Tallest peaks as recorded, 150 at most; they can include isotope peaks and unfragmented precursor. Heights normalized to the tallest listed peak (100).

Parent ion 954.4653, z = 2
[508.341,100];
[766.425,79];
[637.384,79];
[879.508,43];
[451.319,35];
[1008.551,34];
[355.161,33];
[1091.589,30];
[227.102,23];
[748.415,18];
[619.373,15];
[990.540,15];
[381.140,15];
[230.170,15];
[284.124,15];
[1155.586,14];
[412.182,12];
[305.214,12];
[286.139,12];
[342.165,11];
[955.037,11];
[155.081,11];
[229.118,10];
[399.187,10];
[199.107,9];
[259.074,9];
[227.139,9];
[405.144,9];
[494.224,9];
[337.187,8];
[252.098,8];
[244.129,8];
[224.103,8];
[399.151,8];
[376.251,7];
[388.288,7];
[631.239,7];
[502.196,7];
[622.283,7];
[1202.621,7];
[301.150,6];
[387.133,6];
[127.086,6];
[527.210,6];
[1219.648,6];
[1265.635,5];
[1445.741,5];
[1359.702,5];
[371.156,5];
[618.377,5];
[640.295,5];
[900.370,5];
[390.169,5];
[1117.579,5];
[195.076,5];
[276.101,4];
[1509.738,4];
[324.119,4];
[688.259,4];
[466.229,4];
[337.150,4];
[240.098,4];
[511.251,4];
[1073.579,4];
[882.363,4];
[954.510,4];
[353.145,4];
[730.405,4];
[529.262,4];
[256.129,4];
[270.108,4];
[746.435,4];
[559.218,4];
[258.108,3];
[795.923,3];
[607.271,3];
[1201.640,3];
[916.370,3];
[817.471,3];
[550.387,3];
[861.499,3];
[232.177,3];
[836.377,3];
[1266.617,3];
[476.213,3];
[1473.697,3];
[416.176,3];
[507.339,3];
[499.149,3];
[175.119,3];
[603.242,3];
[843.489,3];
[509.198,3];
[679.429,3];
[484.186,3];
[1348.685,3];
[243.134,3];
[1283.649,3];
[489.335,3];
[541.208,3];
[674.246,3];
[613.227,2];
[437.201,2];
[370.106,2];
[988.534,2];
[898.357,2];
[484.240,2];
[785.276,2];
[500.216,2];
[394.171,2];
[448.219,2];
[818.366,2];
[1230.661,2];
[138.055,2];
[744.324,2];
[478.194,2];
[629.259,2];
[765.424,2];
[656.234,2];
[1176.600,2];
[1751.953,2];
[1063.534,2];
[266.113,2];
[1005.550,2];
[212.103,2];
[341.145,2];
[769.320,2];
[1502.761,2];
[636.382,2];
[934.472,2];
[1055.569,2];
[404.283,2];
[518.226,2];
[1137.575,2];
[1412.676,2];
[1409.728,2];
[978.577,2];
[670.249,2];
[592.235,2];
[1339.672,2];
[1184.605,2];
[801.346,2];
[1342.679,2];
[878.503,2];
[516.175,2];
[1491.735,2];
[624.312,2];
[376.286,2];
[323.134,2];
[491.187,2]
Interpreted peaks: 451.319 is y1; 508.341 is y2; 637.384 is y3; 766.425 is y4; 879.508 is y5; 1008.551 is y6; 1155.586 is y7; 1283.649 is y8; 1412.676 is y9; 1509.738 is y10; 227.139 is b2; 342.165 is b3; 399.187 is b4; 900.370 is b8; 619.373 is y3-H2O; 748.415 is y4-H2O; 861.499 is y5-H2O; 990.540 is y6-H2O; 1091.589 is y7-CH4SO; 1137.575 is y7-H2O; 1219.648 is y8-CH4SO; 1265.635 is y8-H2O; 1266.617 is y8-NH3; 1348.685 is y9-CH4SO; 1445.741 is y10-CH4SO; 1491.735 is y10-H2O; 1502.761 is y11-CH4SO; 607.271 is b6-H2O; 836.377 is b8-CH4SO; 882.363 is b8-H2O; 127.086 is int GP-CO; 155.081 is int GP; 199.107 is int PE-CO; 227.102 is int PE; 229.118 is int LD; 240.098 is int EQ-H2O; 243.134 is int EL; 258.108 is int EQ; 266.113 is int GPE-H2O; 270.108 is int DGP; 276.101 is int QM(ox); 284.124 is int GPE; 286.139 is int LDG; 337.150 is int PEQ-H2O; 355.161 is int PEQ; 387.133 is int EQM(ox)-H2O; 390.169 is int M(ox)EL; 399.151 is int DGPE; 405.144 is int EQM(ox); 412.182 is int GPEQ; 502.196 is int PEQM(ox); 518.226 is int QM(ox)EL; 631.239 is int PEQM(ox)E; 744.324 is int PEQM(ox)EL; 305.214 is intact tag
Plausible peptides:
  (ac)-ALDGPEQM(ox)ELEEGK(tmtpro) [0.99]
PTMs: acetylation on the N-terminus, oxidation on M8 and a TMTpro tag on K14; Elemental formula: C74[13C]7H131N17[15N]2O31S; Theoretical neutral mass: 1906.9155 Da; Share of listed intensity explained: 68%; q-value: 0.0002; Source protein: 26S proteasome regulatory subunit 8 (Psmc5, P62196); Protein positions: 2-15; Species: Mus musculus; Observed mass: 1906.916 Da

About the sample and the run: Species sampled: Mus musculus. Sample conditions: strain: C57BL/6J; genotype: wild type; mixed in run: ages 6, 15, 24 and 30 months. Proteins were proteolysed with trypsin. Instrument for these spectra: Orbitrap Fusion Lumos.